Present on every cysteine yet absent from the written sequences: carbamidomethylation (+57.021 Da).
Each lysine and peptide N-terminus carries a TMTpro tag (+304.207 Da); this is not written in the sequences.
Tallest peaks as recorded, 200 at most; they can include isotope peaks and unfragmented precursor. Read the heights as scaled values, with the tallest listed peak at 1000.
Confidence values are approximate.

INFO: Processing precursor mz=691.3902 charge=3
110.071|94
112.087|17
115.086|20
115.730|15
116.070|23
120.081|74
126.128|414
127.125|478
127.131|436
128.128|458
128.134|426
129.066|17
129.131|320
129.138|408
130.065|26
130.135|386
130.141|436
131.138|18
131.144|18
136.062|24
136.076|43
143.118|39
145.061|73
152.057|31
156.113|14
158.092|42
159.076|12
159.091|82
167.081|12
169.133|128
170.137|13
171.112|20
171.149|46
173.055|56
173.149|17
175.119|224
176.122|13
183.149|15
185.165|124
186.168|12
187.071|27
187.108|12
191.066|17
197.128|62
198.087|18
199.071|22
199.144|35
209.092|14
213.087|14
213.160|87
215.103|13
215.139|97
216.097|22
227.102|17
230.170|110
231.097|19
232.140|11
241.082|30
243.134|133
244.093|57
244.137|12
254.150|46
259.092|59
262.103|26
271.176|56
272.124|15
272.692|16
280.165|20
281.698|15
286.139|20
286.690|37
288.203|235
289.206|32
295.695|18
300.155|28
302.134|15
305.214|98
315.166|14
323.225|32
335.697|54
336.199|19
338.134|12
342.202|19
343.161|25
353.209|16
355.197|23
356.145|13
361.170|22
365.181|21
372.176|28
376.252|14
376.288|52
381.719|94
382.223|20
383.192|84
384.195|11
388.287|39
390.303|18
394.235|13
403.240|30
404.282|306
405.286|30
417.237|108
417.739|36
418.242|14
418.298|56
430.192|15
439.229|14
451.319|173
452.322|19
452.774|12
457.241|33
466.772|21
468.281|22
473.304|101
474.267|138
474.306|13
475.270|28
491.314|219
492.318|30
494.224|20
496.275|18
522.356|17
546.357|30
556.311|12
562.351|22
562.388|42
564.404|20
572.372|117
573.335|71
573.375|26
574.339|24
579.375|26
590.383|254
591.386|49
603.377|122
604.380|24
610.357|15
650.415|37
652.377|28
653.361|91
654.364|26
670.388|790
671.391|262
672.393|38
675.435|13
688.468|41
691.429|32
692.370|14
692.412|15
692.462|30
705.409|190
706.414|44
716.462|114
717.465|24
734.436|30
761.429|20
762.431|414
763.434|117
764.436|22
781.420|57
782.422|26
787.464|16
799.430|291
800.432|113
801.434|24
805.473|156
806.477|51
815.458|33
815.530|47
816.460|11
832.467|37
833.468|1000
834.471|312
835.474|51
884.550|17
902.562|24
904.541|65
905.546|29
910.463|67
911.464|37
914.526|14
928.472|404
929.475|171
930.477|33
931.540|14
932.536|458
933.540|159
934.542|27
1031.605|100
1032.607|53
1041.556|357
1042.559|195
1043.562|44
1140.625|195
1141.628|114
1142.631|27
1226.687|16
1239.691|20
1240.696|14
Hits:
* VSVN[Deamidated]GAVVLEEPVGELR - confident
Molecular formula: C85[13C]7H155N21[15N]2O30; Mass error: +0.1 ppm; Matched intensity: 85%; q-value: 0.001; From protein: Phosphoribosylformylglycinamidine synthase (PFAS, O15067); Location: 992-1008; Organism: Homo sapiens
Peak assignments: 112.087 imm(R-17); 126.128 tag reporter; 127.125 tag reporter; 127.131 tag reporter; 128.128 tag reporter; 128.134 tag reporter; 129.066 GA internal; 129.131 tag reporter; 129.138 tag reporter; 130.135 tag reporter; 130.141 tag reporter; 131.138 tag reporter; 131.144 tag reporter; 143.118 AV-28 internal; 145.061 N[Deamidated]G-28 internal; 158.092 y1-17; 159.076 GE-28 internal; 169.133 PV-28 internal; 170.137 PV-28 internal iso1; 171.112 AV internal; 171.149 VV-28 internal; 173.055 N[Deamidated]G internal; 175.119 y1; 176.122 y1 iso1; 185.165 VL-28 internal; 186.168 VL-28 internal iso1; 187.071 GE internal; 187.108 SV internal; 197.128 PV internal; 199.144 VV internal; 209.092 EP-18 internal; 213.160 VL internal; 215.103 VN[Deamidated] internal; 215.139 LE-28 internal; 227.102 EP internal; 231.097 EE-28 internal; 241.082 EE-18 internal; 243.134 LE internal; 244.093 N[Deamidated]GA internal; 244.137 LE internal iso1; 254.150 PVG internal; 259.092 EE internal; 271.176 y2-17; 272.124 VN[Deamidated]G internal; 286.139 VGE internal; 288.203 y2; 289.206 y2 iso1; 300.155 GEL internal; 302.134 SVN[Deamidated] internal; 305.214 intact tag; 335.697 y6^2; 336.199 y6^2 iso1; 338.134 EEP-18 internal; 342.202 VLE internal; 343.161 VN[Deamidated]GA internal; 356.145 EEP internal; 372.176 LEE internal; 376.288 a1; 383.192 EPVG internal; 384.195 EPVG internal iso1; 404.282 b1; 405.286 b1 iso1; 457.241 y4-17; 473.304 b2-18; 474.267 y4; 474.306 b2-18 iso1; 475.270 y4 iso1; 491.314 b2; 492.318 b2 iso1; 496.275 PVGEL internal; 556.311 y5-17; 562.388 a3; 572.372 b3-18; 573.335 y5; 573.375 b3-18 iso1; 574.339 y5 iso1; 590.383 b3; 591.386 b3 iso1; 652.377 y6-18; 653.361 y6-17; 654.364 y6-17 iso1; 670.388 y6; 671.391 y6 iso1; 672.393 y6 iso2; 705.409 b4; 706.414 b4 iso1; 734.436 a5; 762.431 b5; 763.434 b5 iso1; 764.436 b5 iso2; 781.420 y7-18; 782.422 y7-18 iso1; 799.430 y7; 800.432 y7 iso1; 801.434 y7 iso2; 805.473 a6; 806.477 a6 iso1; 815.458 b6-18; 816.460 b6-18 iso1; 833.468 b6; 834.471 b6 iso1; 835.474 b6 iso2; 904.541 a7; 905.546 a7 iso1; 910.463 y8-18; 911.464 y8-18 iso1; 914.526 b7-18; 928.472 y8; 929.475 y8 iso1; 930.477 y8 iso2; 932.536 b7; 933.540 b7 iso1; 934.542 b7 iso2; 1031.605 b8; 1032.607 b8 iso1; 1041.556 y9; 1042.559 y9 iso1; 1043.562 y9 iso2; 1140.625 y10; 1141.628 y10 iso1; 1142.631 y10 iso2; 1239.691 y11; 1240.696 y11 iso1

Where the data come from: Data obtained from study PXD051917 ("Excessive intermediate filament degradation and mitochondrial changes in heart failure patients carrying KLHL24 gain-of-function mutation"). The material is from Homo sapiens. Cleavage enzyme: trypsin. Acquisition: HCD on Orbitrap Exploris 480.